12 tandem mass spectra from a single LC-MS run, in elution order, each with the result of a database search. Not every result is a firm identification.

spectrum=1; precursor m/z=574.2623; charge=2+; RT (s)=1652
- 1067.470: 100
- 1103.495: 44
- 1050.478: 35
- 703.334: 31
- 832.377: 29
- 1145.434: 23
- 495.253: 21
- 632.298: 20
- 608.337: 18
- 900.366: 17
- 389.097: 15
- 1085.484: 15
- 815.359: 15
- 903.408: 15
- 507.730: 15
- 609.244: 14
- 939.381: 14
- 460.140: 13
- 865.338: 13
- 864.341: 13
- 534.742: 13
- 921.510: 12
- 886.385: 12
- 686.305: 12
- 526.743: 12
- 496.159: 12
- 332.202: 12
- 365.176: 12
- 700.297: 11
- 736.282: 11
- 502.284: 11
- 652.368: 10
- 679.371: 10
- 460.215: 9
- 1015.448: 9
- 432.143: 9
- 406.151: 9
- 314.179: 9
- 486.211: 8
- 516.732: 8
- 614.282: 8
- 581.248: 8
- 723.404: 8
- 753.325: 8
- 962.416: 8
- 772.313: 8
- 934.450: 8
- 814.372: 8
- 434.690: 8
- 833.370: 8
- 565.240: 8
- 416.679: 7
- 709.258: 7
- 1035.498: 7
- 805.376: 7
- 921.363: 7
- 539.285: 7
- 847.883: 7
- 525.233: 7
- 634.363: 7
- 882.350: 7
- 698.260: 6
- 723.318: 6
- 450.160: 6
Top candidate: AEAEALYQTK plus an aluminium ion in place of three protons (+23.958 Da), site not determined (confidence 40%)
Measured neutral mass: 1146.510 Da
Peak identities: [(900.366, "b8"), (609.244, "b6"), (496.159, "b5"), (652.368, "y5"), (581.248, "a6"), (723.404, "y6"), (772.313, "b7"), (539.285, "y4"), (634.363, "y5-H2O"), (882.350, "b8-H2O")]

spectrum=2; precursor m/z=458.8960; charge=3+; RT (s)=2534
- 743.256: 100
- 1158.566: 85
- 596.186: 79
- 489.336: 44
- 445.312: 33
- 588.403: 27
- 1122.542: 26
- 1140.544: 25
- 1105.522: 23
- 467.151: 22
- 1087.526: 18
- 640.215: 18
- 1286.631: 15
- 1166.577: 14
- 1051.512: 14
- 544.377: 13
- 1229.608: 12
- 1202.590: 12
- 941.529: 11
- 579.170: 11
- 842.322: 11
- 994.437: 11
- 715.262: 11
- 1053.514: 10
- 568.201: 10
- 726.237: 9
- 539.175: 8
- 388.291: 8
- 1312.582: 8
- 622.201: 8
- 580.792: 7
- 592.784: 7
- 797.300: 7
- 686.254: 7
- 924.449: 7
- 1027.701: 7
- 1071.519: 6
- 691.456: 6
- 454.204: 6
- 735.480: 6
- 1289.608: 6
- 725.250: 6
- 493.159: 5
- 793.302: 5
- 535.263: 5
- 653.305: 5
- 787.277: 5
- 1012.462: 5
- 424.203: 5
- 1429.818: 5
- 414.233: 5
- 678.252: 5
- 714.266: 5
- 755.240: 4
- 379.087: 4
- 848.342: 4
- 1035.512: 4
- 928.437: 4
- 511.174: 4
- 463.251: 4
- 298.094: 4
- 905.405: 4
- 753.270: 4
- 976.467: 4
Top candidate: TAAENEFVTLKK with an aluminium ion in place of three protons (+23.958 Da); the site is not settled (confidence 90%)
Measured neutral mass: 1373.666 Da
Peak identities: [(489.336, "y4"), (588.403, "y5"), (640.215, "b6"), (1202.590, "y10"), (388.291, "y3"), (622.201, "b6-H2O"), (735.480, "y6"), (493.159, "b5-H2O"), (787.277, "b7"), (511.174, "b5")]

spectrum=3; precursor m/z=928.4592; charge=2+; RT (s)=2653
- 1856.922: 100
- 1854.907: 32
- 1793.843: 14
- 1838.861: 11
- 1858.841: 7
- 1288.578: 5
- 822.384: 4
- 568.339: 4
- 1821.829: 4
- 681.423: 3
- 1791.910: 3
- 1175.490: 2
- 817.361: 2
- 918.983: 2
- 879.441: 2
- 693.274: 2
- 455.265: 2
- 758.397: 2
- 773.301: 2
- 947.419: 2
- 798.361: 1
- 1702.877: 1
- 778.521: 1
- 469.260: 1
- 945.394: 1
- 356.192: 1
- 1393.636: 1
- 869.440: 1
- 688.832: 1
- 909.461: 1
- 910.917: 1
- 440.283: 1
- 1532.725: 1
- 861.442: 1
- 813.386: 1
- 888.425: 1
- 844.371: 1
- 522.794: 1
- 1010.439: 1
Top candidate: VINQILTEM(ox)DGM(diox)STKK (confidence 40%)
Measured neutral mass: 1854.904 Da
Peak identities: [(1288.578, "y11"), (822.384, "y14^2"), (568.339, "b5"), (681.423, "b6"), (1175.490, "y10"), (455.265, "b4"), (798.361, "y7"), (945.394, "y8"), (1393.636, "b12"), (813.386, "y14-H2O^2"), (1010.439, "y9-CH4SO")]

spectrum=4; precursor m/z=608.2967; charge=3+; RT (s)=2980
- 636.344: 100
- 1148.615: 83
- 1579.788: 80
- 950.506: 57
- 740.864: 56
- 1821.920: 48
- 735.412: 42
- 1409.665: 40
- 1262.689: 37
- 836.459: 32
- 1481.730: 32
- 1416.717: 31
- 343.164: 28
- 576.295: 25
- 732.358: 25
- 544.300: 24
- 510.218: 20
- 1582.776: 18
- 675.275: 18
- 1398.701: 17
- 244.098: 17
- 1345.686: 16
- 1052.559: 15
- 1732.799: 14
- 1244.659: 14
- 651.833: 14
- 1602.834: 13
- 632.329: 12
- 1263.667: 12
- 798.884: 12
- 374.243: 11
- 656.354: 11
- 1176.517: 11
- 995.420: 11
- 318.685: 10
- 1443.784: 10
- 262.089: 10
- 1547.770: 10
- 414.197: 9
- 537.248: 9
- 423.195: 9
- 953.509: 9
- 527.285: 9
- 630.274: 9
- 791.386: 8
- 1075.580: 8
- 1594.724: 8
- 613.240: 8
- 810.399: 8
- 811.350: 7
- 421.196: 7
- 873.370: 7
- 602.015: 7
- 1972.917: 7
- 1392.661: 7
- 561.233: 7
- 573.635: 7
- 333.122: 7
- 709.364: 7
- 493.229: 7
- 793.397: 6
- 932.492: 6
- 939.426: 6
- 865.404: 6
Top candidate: N(deam)QVAM(ox)NPTNTVFDAKR (confidence 75%) or NQ(deam)VAM(ox)NPTNTVFDAKR (confidence 25%)
Protein match: Heat shock cognate 71 kDa protein (HSPA8, P11142)
Position in protein: 57-72
Measured neutral mass: 1821.868 Da
Peak identities (best match): [(636.344, "y5"), (1148.615, "y10"), (1579.788, "y14"), (950.506, "y8"), (740.864, "y13^2"), (735.412, "y6"), (1409.665, "y12"), (836.459, "y7"), (1416.717, "y13-CH4SO"), (343.164, "b3"), (732.358, "y13-NH3^2"), (675.275, "b6"), (1345.686, "y12-CH4SO"), (414.197, "b4"), (873.370, "b8"), (1392.661, "y12-NH3"), (561.233, "b5"), (333.122, "internal-AM(ox)N"), (932.492, "y8-H2O")]

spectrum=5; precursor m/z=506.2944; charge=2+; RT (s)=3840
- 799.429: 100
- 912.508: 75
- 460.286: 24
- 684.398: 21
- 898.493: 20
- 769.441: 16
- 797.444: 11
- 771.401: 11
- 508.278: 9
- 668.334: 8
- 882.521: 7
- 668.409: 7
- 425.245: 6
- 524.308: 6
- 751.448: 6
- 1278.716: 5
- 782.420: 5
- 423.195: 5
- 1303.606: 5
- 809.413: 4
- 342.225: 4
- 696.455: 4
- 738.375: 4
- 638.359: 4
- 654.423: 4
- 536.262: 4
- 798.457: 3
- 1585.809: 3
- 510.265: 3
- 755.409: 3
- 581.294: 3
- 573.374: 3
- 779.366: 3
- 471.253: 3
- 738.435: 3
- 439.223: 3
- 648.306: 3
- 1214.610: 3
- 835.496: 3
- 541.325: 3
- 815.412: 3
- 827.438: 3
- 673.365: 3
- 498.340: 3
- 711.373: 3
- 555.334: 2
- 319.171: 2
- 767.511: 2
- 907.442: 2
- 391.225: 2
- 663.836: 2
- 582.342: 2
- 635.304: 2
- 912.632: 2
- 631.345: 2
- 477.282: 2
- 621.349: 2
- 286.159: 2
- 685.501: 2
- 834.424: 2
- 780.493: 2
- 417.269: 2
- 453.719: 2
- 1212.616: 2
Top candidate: VLDE(-h2o)LTLAR (confidence 85%)
Calculated monoisotopic mass: 1010.5760 Da
Error: -1.8 ppm
Measured neutral mass: 1010.574 Da
Peak identities: [(799.429, "y7"), (912.508, "y8"), (460.286, "y4"), (684.398, "y6"), (573.374, "y5"), (439.223, "b4")]

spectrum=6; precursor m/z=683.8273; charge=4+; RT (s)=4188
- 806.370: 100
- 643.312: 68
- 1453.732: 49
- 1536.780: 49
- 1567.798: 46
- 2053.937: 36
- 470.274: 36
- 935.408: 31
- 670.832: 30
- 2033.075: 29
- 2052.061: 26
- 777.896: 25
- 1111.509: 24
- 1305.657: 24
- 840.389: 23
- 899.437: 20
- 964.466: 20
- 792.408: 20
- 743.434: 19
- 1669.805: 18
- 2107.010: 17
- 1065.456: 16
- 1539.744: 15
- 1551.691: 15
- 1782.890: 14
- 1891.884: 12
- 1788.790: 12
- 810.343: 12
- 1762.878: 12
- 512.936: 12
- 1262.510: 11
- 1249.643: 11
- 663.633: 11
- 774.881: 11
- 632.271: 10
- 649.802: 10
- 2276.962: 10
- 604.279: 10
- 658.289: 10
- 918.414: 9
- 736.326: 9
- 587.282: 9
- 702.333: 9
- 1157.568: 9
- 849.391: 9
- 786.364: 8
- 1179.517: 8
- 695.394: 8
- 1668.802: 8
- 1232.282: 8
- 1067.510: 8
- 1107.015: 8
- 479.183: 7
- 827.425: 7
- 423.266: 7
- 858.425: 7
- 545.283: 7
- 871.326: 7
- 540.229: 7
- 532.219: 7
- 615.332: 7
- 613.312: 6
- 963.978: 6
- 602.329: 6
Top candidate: TKPIW(ox)TRNPDDITNEEYGEFYK (confidence 25%) or TKPIWTRNP(ox)DDITNEEYGEFYK (confidence 5%) or TKP(ox)IWTRNPDDITNEEYGEFYK (confidence 5%)
Measured neutral mass: 2731.280 Da
Peak identities (best match): [(806.370, "y6"), (643.312, "y5"), (1453.732, "b12"), (1536.780, "b13-H2O"), (935.408, "y7"), (670.832, "b11^2"), (777.896, "b13^2"), (899.437, "b15^2"), (1262.510, "y10-NH3"), (1668.802, "b14"), (423.266, "b4-NH3"), (613.312, "b10^2")]

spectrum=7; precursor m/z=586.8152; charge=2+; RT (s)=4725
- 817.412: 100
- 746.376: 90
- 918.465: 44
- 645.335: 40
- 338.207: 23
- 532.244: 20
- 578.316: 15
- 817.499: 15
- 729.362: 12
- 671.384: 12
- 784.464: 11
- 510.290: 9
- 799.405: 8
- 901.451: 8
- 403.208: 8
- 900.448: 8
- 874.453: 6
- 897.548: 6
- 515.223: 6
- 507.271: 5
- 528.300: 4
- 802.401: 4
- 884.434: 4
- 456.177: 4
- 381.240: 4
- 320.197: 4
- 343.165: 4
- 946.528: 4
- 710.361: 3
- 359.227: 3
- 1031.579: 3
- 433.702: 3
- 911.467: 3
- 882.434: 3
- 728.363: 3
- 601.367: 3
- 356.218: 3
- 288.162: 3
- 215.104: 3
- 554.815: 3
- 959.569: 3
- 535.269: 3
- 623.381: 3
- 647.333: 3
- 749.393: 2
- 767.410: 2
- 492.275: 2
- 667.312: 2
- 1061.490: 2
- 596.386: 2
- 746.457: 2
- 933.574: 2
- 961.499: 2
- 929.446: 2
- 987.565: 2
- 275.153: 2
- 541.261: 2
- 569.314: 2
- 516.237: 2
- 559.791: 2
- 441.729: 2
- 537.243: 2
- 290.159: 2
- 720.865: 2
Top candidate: (fo)-ILTATIENNR (confidence 90%)
Calculated monoisotopic mass: 1171.6197 Da
Error: -3.3 ppm
Protein match: Keratin, type I cytoskeletal 13 (KRT13, P13646)
Position in protein: 166-175
Measured neutral mass: 1171.616 Da
Peak identities: [(817.412, "y7"), (746.376, "y6"), (918.465, "y8"), (645.335, "y5"), (338.207, "b3-H2O"), (532.244, "y4"), (729.362, "y6-NH3"), (510.290, "b5-H2O"), (799.405, "y7-H2O"), (901.451, "y8-NH3"), (403.208, "y3"), (900.448, "y8-H2O"), (515.223, "y4-NH3"), (507.271, "y9-H2O^2"), (528.300, "b5"), (728.363, "y6-H2O"), (356.218, "b3"), (623.381, "b6-H2O")]

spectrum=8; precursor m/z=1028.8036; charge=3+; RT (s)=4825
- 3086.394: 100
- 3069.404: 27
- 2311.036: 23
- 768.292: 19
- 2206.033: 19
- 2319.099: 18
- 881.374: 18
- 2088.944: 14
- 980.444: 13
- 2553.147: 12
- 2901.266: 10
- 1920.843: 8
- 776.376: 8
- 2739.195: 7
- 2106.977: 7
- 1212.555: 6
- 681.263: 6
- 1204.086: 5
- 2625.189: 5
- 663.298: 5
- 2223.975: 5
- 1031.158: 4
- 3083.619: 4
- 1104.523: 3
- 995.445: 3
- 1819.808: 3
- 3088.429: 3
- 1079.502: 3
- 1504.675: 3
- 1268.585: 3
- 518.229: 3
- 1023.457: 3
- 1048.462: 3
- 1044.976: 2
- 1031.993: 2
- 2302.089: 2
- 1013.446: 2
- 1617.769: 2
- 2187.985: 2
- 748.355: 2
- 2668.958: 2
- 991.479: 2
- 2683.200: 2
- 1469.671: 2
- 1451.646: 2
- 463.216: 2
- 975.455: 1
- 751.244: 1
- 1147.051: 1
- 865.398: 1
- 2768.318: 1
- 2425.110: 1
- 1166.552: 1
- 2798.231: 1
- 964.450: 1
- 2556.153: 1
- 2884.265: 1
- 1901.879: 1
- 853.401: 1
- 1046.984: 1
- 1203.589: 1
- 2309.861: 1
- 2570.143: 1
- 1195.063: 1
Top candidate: VLYDAELSQMQTHVSDTSVVLSM(diox)DNNR (confidence 40%)
Measured neutral mass: 3083.389 Da
Peak identities: [(768.292, "y6"), (881.374, "y7"), (980.444, "y8"), (681.263, "y5"), (1079.502, "y9"), (518.229, "y4"), (1469.671, "y13"), (1451.646, "y13-H2O"), (1166.552, "y10"), (1901.879, "b17-NH3"), (853.401, "y15^2")]

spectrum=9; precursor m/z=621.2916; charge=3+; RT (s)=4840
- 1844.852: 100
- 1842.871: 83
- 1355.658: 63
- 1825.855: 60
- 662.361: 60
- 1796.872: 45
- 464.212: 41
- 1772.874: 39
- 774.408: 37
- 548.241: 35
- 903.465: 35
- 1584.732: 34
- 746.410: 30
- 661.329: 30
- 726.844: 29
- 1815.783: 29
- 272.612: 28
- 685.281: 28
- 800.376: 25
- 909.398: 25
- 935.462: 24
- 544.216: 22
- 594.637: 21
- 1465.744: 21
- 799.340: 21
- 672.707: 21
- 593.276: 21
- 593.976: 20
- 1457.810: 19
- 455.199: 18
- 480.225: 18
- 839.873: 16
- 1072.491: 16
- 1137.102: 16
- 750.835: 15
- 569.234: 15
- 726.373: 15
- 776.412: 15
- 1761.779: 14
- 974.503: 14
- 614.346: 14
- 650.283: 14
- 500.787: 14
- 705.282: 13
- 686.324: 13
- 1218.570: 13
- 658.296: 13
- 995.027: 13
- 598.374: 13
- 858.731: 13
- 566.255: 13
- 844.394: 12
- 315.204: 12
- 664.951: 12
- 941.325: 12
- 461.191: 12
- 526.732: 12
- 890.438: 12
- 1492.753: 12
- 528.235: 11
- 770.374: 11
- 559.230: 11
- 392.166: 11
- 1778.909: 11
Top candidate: RFDEILEASDGIM(ox)VAR with an aluminium ion in place of three protons (+23.958 Da); the site is not settled (confidence 40%)
Measured neutral mass: 1860.853 Da
Peak identities: [(662.361, "y6"), (464.212, "b7^2"), (774.408, "b6"), (548.241, "b4"), (661.329, "b5"), (909.398, "b7-H2O"), (935.462, "y9"), (455.199, "b7-H2O^2"), (844.394, "b15^2")]

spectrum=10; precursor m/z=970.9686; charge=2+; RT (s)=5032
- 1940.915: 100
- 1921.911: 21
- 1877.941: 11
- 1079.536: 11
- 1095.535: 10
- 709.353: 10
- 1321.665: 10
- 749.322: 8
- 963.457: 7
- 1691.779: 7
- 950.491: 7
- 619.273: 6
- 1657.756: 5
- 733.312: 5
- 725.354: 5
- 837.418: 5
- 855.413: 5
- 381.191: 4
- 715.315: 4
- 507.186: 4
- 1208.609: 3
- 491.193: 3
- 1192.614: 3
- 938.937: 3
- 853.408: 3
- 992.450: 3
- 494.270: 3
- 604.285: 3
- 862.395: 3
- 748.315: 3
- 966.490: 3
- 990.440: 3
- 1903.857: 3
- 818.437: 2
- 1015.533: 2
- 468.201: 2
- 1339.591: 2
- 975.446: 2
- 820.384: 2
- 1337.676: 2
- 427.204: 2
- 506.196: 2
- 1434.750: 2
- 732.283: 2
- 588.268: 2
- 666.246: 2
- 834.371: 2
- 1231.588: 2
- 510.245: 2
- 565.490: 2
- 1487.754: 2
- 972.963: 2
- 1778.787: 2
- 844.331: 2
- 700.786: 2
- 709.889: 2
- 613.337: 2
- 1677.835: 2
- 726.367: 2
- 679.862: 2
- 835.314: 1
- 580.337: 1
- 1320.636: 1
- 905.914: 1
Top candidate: TM(ox)QNLEIELQSQLSM(diox)K (confidence 30%)
Measured neutral mass: 1939.923 Da
Peak identities: [(1095.535, "y9"), (733.312, "b6"), (725.354, "y6"), (715.315, "b6-H2O"), (1208.609, "y10"), (491.193, "b4"), (853.408, "y7"), (604.285, "b5"), (966.490, "y8"), (975.446, "b8"), (1337.676, "y11"), (1320.636, "y11-NH3")]

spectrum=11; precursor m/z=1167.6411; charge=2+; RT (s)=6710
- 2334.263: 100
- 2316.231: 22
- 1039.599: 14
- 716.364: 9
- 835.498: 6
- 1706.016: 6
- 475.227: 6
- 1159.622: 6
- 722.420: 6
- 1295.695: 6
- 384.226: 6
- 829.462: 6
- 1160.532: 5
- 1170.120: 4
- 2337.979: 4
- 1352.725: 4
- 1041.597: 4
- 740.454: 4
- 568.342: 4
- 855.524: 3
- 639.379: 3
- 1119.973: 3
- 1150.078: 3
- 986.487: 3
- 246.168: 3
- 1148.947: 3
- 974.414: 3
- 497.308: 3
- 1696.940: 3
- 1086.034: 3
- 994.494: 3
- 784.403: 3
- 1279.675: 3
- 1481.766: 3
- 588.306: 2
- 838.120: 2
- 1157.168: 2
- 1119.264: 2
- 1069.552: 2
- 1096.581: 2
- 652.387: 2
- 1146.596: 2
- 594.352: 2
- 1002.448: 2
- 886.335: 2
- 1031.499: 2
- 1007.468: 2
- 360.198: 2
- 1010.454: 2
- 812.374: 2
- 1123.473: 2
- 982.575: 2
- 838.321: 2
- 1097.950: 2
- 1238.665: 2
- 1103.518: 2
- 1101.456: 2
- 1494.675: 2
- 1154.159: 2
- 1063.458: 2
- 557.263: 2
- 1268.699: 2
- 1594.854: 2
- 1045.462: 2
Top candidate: NK(fo)IIAATIENAQPILQIDNAR (confidence 50%) or (fo)-NKIIAATIENAQPILQIDNAR (confidence 35%)
Protein match: Keratin, type I cytoskeletal 16 (KRT16, P08779)
Position in protein: 176-196
Measured neutral mass: 2333.268 Da
Peak identities (best match): [(2334.263, "p"), (1039.599, "y9"), (716.364, "y6"), (835.498, "b8-H2O"), (475.227, "y4"), (722.420, "b7-H2O"), (1295.695, "b12"), (384.226, "b3"), (829.462, "y7"), (1352.725, "y12"), (568.342, "b5"), (639.379, "b6"), (497.308, "b4"), (1481.766, "y13"), (588.306, "y5"), (1096.581, "b10"), (360.198, "y3"), (982.575, "b9"), (1238.665, "y11"), (1594.854, "y14")]

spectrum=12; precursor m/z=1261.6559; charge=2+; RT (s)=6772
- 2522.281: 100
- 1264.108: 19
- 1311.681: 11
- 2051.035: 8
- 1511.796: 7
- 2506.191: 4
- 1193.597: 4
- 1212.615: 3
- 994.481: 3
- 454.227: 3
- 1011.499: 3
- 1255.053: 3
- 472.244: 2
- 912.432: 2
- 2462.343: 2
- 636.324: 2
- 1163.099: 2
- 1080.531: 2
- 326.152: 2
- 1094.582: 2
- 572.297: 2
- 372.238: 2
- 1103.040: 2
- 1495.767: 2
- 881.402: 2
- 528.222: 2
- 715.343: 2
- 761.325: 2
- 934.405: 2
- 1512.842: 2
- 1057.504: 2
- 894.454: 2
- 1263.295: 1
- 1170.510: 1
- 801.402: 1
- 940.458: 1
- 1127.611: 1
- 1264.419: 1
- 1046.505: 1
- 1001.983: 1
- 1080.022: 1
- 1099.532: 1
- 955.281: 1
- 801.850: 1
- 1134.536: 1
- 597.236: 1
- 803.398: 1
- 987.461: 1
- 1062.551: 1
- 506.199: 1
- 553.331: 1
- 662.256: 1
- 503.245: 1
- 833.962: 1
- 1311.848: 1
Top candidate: no peptide assigned
Measured neutral mass: 2521.297 Da

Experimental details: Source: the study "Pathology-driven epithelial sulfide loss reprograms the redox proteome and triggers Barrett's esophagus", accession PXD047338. Sample from Homo sapiens. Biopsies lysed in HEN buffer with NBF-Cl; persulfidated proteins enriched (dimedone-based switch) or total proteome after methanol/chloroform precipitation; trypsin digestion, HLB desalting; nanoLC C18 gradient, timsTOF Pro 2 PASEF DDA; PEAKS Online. The sample: material: esophageal biopsy. Digestion: trypsin. Measurements were performed with timsTOF Pro 2 as the instrument.